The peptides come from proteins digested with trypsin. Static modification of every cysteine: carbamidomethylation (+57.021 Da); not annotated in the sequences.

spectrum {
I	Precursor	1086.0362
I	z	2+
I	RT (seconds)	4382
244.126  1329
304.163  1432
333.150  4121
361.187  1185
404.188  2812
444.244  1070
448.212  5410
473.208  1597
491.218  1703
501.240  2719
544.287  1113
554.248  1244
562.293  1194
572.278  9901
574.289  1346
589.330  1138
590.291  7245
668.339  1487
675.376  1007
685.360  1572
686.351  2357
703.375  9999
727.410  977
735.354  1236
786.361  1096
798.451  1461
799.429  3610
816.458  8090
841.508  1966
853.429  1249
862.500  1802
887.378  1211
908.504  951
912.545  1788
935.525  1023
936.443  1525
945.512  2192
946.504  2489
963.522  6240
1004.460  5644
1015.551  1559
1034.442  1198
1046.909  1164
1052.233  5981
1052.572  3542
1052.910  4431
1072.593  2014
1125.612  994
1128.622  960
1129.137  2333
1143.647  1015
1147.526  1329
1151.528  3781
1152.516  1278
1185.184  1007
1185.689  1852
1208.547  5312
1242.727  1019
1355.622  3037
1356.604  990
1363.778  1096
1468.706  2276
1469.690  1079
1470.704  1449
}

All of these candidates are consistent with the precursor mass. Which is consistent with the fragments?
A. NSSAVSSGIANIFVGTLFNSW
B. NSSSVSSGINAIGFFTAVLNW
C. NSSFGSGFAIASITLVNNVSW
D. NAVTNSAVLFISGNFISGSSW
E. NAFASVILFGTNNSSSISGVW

Choice E, NAFASVILFGTNNSSSISGVW. The number of matched b and y ions is 0 for A, 3 for B, 0 for C, 0 for D and 16 for E.

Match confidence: very high, 99%
Fragment matches: 244.126 SGV internal, 304.163 y2, 333.150 b3, 361.187 y3, 404.188 b4, 448.212 y4, 473.208 b5-H2O, 491.218 b5, 562.293 a6, 572.278 b6-H2O, 590.291 b6, 675.376 a7, 685.360 b7-H2O, 686.351 b7-NH3, 703.375 b7, 735.354 y7, 798.451 b8-H2O, 799.429 b8-NH3, 816.458 b8, 935.525 a9, 936.443 y9, 945.512 b9-H2O, 946.504 b9-NH3, 963.522 b9, 1151.528 y11, 1208.547 y12, 1355.622 y13, 1468.706 y14